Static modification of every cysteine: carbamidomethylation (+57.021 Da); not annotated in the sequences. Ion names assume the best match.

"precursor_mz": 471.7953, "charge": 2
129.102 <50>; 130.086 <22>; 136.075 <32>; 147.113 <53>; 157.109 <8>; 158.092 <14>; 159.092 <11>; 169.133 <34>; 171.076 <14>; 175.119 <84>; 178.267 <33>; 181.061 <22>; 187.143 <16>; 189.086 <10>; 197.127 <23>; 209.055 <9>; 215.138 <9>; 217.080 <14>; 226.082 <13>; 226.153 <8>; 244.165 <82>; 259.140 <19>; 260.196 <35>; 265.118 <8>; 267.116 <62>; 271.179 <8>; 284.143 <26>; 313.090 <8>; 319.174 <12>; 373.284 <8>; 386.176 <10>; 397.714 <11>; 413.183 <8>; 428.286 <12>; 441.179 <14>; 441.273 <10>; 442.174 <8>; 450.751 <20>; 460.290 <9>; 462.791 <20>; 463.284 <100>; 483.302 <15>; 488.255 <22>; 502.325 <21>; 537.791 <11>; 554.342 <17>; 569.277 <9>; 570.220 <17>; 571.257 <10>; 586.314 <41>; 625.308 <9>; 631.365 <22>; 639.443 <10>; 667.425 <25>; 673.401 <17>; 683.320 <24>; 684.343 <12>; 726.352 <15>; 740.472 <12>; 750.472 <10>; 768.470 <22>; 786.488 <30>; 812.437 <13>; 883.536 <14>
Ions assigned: {"y1": 175.119, "y4": 460.290, "y6": 673.401, "y7": 786.488, "b4": 483.302, "b5": 554.342, "b6": 667.425, "b7": 768.470, "y1-H2O": 157.109, "y1-NH3": 158.092, "y2-NH3": 259.140, "y5-H2O^2": 271.179, "b7-H2O": 750.472, "precursor-H2O^2": 462.791, "precursor-NH3^2": 463.284}
Top candidate: RLNVALTR
Match confidence: confident, 99%
Mods: none
Theoretical neutral mass: 941.5770 Da
Precursor mass error: -1.1 ppm
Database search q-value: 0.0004
Observed mass: 941.576 Da

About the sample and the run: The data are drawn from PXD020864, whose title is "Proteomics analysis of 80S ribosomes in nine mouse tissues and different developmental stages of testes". Sample: Mus musculus. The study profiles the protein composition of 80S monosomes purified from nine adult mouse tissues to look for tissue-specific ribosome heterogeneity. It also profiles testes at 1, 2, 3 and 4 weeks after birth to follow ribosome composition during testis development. The sample: material: liver; time: adult; extract: 80S ribosome (monosome) proteins. The peptides result from digestion with trypsin. Instrument: Orbitrap Fusion Lumos, HCD.